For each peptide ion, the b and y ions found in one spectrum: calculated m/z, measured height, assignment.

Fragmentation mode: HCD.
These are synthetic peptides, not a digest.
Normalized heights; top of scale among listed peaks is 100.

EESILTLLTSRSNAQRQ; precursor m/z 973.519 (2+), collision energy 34
147.076 33 y1
259.092 14 b2
303.178 8 y2
346.124 41 b3
459.209 22 b4
572.293 10 b5
687.876 11 y12^2+
703.348 23 y6
800.960 10 y14^2+
844.476 60 y15^2+
900.484 100 b16^2+
908.997 51 y16^2+
1487.829 15 y13

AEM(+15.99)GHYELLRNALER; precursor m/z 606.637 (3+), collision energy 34
175.119 41 y1
201.087 40 b2
304.162 3 y2
348.122 4 b3
379.717 4 y6^2+
405.144 1 b4
417.246 5 y3
417.658 1 b7^2+
436.259 5 y7^2+
488.283 6 y4
492.801 23 y8^2+
542.203 3 b5
557.322 31 y9^2+
602.326 14 y5
608.793 1 b10^2+
638.854 100 y10^2+
665.814 1 b11^2+
701.333 2 b12^2+
705.266 1 b6
707.383 38 y11^2+
735.894 91 y12^2+
757.875 1 b13^2+
809.412 14 y13^2+
822.396 1 b14^2+
834.309 2 b7
873.933 1 y14^2+
947.393 1 b8
984.595 1 y8

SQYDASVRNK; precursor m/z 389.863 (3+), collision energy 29
147.113 37 y1
216.098 73 b2
302.182 28 y5^2+
337.701 91 y6^2+
395.214 66 y7^2+
417.257 11 y3
476.746 81 y8^2+
516.325 38 y4
603.357 99 y5
674.394 100 y6
789.421 99 y7

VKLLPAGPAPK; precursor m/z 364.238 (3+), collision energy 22
147.113 10 y1
206.631 66 y4^2+
227.673 1 b4^2+
228.171 6 b2
235.142 36 y5^2+
244.166 82 y2
276.199 20 b5^2+
311.718 7 b6^2+
315.203 20 y3
319.187 50 y7^2+
340.229 4 b7^2+
341.255 5 b3
375.729 3 y8^2+
412.255 52 y4
432.271 6 y9^2+
454.339 32 b4
469.277 100 y5
496.319 15 y10^2+
540.314 48 y6
622.429 9 b6
637.367 17 y7
679.450 14 b7
750.451 1 y8

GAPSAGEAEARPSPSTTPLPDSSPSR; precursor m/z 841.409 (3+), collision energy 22
226.119 37 b3
313.151 24 b4
384.188 30 b5
478.246 22 y9^2+
499.239 21 b11^2+
533.268 39 y5
570.252 23 b7
591.281 10 b13^2+
641.289 14 b8
671.336 18 y13^2+
733.847 15 b16^2+
745.348 33 y7
763.378 24 y15^2+
784.371 86 b17^2+
832.897 70 b18^2+
876.947 38 y17^2+
889.439 41 b19^2+
941.469 31 y18^2+
955.484 63 y9
976.987 29 y19^2+
995.479 39 b21^2+
997.470 17 b11
1041.509 20 y20^2+
1070.019 100 y21^2+
1105.538 37 y22^2+
1149.054 30 y23^2+

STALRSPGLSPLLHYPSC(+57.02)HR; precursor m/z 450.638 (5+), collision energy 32
175.119 16 y1
189.087 17 b2
312.178 6 y2
319.477 2 y7^3+
328.650 17 y5^2+
357.171 1 y8^3+
410.182 5 y6^2+
427.217 15 y10^3+
456.228 2 y11^3+
472.209 5 y3
478.711 20 y7^2+
485.769 1 b10^2+
529.309 3 b5
534.296 1 b11^2+
535.253 14 y8^2+
559.241 10 y4
574.291 1 y15^3+
591.795 10 y9^2+
616.341 1 b6
640.322 35 y10^2+
656.293 100 y5
664.020 1 y17^3+
683.838 12 y11^2+
768.891 2 y13^2+
770.416 4 b8
819.357 38 y6
883.500 1 b9
956.416 18 y7
1069.500 5 y8
1182.584 1 y9